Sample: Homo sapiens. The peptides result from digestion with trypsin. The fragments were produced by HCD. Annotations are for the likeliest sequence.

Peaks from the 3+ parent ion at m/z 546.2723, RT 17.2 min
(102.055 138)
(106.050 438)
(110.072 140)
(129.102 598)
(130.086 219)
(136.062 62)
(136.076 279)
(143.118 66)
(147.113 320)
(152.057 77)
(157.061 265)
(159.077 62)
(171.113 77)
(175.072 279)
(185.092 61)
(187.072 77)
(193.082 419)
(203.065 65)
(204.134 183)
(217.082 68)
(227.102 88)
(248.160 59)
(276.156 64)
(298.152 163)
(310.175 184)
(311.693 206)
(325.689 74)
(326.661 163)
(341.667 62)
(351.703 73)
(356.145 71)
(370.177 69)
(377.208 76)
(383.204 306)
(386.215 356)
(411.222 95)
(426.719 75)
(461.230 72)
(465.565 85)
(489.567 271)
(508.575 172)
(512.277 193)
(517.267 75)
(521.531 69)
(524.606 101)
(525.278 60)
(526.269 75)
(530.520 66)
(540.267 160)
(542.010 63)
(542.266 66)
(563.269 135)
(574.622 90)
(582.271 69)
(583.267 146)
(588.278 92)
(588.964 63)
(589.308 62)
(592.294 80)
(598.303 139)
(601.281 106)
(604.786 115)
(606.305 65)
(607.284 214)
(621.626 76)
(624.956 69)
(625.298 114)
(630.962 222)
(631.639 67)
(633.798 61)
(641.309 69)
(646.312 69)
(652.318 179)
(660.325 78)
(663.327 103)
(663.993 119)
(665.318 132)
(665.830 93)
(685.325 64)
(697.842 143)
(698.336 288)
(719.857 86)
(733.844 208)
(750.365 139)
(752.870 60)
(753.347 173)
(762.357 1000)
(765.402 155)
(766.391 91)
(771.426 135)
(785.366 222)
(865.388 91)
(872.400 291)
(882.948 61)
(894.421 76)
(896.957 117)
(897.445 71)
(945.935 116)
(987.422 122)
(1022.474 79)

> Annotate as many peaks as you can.
- 102.055: imm. E
- 110.072: imm. H
- 129.102: y1-H2O
- 130.086: y1-NH3
- 136.076: imm. Y
- 143.118: a2
- 147.113: y1
- 171.113: b2
- 276.156: b5 2+
- 310.175: y2
- 325.689: b6 2+
- 383.204: b7 2+
- 411.222: y3
- 426.719: b8 2+
- 461.230: b9-H2O 2+
- 489.567: y13 3+
- 508.575: y14 3+
- 512.277: y4
- 540.267: precursor-H2O 3+
- 563.269: b11 2+
- 604.786: b12-H2O 2+
- 641.309: y5
- 665.318: y12 2+
- 698.336: y6
- 733.844: y13 2+
- 753.347: y14-H2O 2+
- 762.357: y14 2+
- 765.402: b7
- 785.366: y7
- 872.400: y8
- 987.422: y9

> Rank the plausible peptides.
IGHRSVDSSGETTYK (0.90)